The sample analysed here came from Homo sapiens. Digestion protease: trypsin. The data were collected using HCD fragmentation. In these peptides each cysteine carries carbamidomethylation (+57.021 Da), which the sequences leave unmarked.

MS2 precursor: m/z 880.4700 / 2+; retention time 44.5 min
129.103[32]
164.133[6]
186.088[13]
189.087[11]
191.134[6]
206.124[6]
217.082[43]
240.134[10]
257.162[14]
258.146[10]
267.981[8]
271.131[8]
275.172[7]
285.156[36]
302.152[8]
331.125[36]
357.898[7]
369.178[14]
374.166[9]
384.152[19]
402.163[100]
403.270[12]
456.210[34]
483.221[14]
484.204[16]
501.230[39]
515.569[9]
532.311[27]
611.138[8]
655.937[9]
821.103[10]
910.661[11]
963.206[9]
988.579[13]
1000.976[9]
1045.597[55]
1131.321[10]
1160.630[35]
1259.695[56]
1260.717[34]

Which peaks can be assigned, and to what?
129.10 -> y1-H2O, 186.09 -> internal-NA, 189.09 -> a2, 217.08 -> b2, 257.16 -> y2-H2O, 258.15 -> y2-NH3, 275.17 -> y2, 285.16 -> internal-NAV, 302.15 -> internal-GPF, 331.13 -> b3, 369.18 -> internal-VDGP, 374.17 -> a4, 384.15 -> b4-H2O, 402.16 -> b4, 403.27 -> y3, 483.22 -> b5-H2O, 484.20 -> b5-NH3, 501.23 -> b5, 532.31 -> y4, 988.58 -> y8, 1045.60 -> y9, 1160.63 -> y10, 1259.70 -> y11

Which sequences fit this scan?
SENAVVDGPFLVEKQK
Match probability: 90%

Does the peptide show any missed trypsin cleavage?
Cleavage was missed after K14, for a total of 1.

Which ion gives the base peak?
The ion observed at m/z 402.163 is b4. It represents the first 4 residues (SENA), charge 1+.